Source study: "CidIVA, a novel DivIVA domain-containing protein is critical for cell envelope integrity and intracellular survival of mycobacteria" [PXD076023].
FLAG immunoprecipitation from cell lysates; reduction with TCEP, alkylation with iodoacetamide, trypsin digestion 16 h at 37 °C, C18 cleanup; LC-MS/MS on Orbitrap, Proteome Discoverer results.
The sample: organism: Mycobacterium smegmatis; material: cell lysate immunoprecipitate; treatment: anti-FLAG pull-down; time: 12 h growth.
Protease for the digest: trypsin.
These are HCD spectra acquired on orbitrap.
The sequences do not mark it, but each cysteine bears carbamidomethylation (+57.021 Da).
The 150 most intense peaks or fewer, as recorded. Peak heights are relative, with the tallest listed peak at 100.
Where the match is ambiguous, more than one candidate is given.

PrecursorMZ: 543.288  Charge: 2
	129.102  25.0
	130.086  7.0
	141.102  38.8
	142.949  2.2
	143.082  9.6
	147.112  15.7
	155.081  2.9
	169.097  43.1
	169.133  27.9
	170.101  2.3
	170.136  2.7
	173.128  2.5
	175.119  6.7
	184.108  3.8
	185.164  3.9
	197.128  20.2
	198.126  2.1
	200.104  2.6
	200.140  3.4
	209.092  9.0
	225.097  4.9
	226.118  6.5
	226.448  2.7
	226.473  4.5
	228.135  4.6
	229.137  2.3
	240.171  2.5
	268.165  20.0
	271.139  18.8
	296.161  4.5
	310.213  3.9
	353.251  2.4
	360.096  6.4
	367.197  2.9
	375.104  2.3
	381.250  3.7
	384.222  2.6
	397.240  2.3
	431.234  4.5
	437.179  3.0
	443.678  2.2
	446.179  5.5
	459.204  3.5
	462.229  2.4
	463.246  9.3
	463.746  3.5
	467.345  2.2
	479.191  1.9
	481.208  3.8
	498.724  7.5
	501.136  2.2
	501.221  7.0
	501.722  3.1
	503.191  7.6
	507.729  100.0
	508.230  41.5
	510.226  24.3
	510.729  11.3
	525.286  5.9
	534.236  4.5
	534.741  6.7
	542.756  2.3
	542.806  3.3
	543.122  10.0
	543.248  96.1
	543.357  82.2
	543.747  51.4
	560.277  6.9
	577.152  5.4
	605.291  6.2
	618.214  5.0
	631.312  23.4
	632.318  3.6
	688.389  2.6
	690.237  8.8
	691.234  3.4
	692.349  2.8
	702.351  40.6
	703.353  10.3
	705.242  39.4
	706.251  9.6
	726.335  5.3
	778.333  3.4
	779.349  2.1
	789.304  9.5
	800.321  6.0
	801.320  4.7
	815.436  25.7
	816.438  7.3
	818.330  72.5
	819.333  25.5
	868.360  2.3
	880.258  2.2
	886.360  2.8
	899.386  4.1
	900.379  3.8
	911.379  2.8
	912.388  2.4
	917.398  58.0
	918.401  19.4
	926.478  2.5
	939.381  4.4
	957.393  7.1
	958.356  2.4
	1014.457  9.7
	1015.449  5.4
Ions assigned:
  175.119 y1 +R
  431.234 y4 +NAA
  560.277 y5 +E
  631.312 y6 +A
  702.351 y7 +A
  815.436 y8 +L
  143.082 b2 +AA
  271.139 b3 +Q
  384.222 b4 +L
  463.246 y9-18(2+)
  367.197 b4-17
  463.746 y9-18(2+) iso1
  632.318 y6 iso1
  703.353 y7 iso1
  816.438 y8 iso1
Likeliest peptide: AAQLAAENAAR
Estimated confidence: 0.99
Other candidates: none
Elemental formula: C44H76N16O16 | Share of listed intensity explained: 14% | Cleavages seen: 7 of 10 | Neutral mass: 1084.561 Da